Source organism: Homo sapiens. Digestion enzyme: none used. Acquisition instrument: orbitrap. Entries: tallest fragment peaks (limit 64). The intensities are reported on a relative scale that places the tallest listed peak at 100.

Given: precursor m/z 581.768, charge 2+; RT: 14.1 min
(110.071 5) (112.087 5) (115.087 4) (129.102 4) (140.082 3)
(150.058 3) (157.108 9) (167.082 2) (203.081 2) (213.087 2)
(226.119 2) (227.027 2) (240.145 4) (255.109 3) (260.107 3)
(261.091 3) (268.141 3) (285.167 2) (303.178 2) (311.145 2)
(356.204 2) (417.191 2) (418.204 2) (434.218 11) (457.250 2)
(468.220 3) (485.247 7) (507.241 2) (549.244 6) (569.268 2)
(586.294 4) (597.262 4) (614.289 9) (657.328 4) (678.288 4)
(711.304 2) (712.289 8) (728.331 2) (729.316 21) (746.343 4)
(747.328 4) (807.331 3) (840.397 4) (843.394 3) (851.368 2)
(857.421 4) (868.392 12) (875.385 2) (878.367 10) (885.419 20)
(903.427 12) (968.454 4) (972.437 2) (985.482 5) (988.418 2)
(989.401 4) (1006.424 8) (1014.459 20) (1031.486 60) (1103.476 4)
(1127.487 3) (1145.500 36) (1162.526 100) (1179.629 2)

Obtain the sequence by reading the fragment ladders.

Precursor (2+) at m/z 581.768: neutral mass 1161.521 Da.

y fragments, read from the C-terminus, starting with one water and one proton (19.018):
y1 150.058: +131.040 = M
y3 434.218: +284.160 = maybe Q + R; order not shown
y4 549.244: +115.026 = D
y5 678.288: +129.044 = E
y6 807.331: +129.043 = E
y7 878.367: +71.036 = A
y8 1006.424: +128.057 = Q
From the last y ion to the whole peptide (MH+): 156.10 = R

From the N-terminus, the b series, with one proton (1.007) as its origin:
b2 285.167: +284.160 = maybe Q + R; order not shown
b3 356.204: +71.037 = A
b4 485.247: +129.043 = E
b5 614.289: +129.042 = E
b6 729.316: +115.027 = D
b7 885.419: +156.103 = R
Final b -> MH+ less water: 259.10 = maybe C + R, or M + Q; order not shown

Between the cleavages of b 885.419 and y 150.058, by the precursor mass: 128.06 = Q

Assigned peptide RQAEEDRQM, theoretical mass 1161.520 Da.

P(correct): 99%
Ions assigned:
- 112.09: immonium R-NH3
- 150.06: y1+
- 260.11: y2-H2O+
- 261.09: y2-NH3+
- 268.14: b2-NH3+
- 285.17: b2+
- 356.20: b3+
- 417.19: y3-NH3+
- 434.22: y3+
- 457.25: a4+
- 468.22: b4-NH3+
- 485.25: b4+
- 507.24: b8++
- 549.24: y4+
- 586.29: a5+
- 597.26: b5-NH3+
- 614.29: b5+
- 678.29: y5+
- 711.30: b6-H2O+
- 712.29: b6-NH3+
- 729.32: b6+
- 807.33: y6+
- 857.42: a7+
- 868.39: b7-NH3+
- 878.37: y7+
- 885.42: b7+
- 988.42: y8-H2O+
- 989.40: y8-NH3+
- 1006.42: y8+
- 1162.53: prec+